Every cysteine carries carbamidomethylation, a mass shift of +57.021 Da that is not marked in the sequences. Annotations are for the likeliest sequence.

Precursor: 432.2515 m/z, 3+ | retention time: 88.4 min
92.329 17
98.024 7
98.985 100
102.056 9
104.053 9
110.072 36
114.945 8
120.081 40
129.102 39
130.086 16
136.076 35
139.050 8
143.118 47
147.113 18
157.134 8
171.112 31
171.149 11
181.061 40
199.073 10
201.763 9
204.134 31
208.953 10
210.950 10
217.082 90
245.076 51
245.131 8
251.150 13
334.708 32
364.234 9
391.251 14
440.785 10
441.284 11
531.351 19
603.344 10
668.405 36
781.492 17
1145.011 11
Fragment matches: y(1) +K at 147.113, y(2) +G at 204.134, y(5) +LTL at 531.351, y(6) +H at 668.405, y(6)^2+ at 334.708, y(7) +L at 781.492, y(7)^2+ at 391.251, y(8)^2+ +V at 440.785, b(2) +DE at 245.076, y(1)-18 at 129.102, y(1)-17 at 130.086, a(2) at 217.082, int. AV-28 at 143.118, int. AV at 171.112, int. LH at 251.150, int. LHL at 364.234, E immonium at 102.056, H immonium at 110.072, y(8)^2+ isotope at 441.284
Match: DEAVVLHLTLGK, high
Error: +2.6 ppm | Intensity explained: 60% | Cleavages seen: 7 of 11 | Protein's organism: Mus musculus | Measured neutral mass: 1293.733 Da | Stretches of unproven order: D1-E2, A3-V4, L8-L10

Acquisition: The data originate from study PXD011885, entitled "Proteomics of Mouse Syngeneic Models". The sample derives from Mus musculus. Experimental condition: strain: 4T1; tumor type: breast cancer; extract: membrane-enriched fraction. Enzyme: trypsin. The instrument was Q Exactive, and the fragmentation method was HCD.